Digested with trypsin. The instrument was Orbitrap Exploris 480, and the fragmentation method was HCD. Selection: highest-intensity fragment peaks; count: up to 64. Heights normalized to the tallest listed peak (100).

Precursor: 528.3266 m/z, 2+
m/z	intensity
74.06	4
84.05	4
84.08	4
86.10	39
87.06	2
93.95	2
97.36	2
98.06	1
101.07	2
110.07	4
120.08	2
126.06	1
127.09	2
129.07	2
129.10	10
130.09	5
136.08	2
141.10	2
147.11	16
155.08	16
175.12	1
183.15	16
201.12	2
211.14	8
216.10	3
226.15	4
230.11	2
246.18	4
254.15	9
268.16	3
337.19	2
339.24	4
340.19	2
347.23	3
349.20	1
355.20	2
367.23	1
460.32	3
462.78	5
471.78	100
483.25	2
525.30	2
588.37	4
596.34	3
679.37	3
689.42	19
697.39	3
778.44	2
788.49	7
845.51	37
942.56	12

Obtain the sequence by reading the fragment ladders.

For the precursor at m/z 528.3266 in charge state 2+, the neutral mass is 1054.639 Da.

y series, read from the C-terminus, starting from water plus a proton (19.018):
y1 147.11: +128.09 = K
y2 246.18: +99.07 = V
y3 347.23: +101.05 = T
y4 460.32: +113.09 = L/I
y5 588.37: +128.05 = Q
y6 689.42: +101.05 = T
y7 788.49: +99.07 = V
y8 845.51: +57.02 = G
y9 942.56: +97.05 = P
The gap from the last y ion to the whole peptide (MH+) is 113.09, which corresponds to L/I

The b-ion series, read from the N-terminus, with a start of 1.007 (one proton):
b2 211.14: +210.13 = a gap that could be L/I + P
b3 268.16: +57.02 = G
b4 367.23: +99.07 = V
b6 596.34: +229.11 = a gap that could be Q + T

Answer: the peptide is LPGVTQLTVK, with calculated mass 1054.639 Da. The ladders do not distinguish L from I.

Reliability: 0.99
Assigned peaks: 74.06 [immonium T]; 84.05 [immonium Q-NH3]; 84.08 [immonium K-NH3]; 86.10 [immonium L/I]; 101.07 [immonium Q]; 127.09 [internal-PG-CO]; 129.10 [y1-H2O]; 130.09 [y1-NH3]; 147.11 [y1]; 155.08 [internal-PG]; 183.15 [a2]; 201.12 [internal-VT]; 211.14 [b2]; 230.11 [internal-TQ]; 246.18 [y2]; 254.15 [internal-PGV]; 268.16 [b3]; 339.24 [a4]; 347.23 [y3]; 355.20 [internal-PGVT]; 367.23 [b4]; 460.32 [y4]; 462.78 [y9-H2O++]; 471.78 [y9++]; 483.25 [internal-PGVTQ]; 588.37 [y5]; 596.34 [b6]; 689.42 [y6]; 788.49 [y7]; 845.51 [y8]; 942.56 [y9]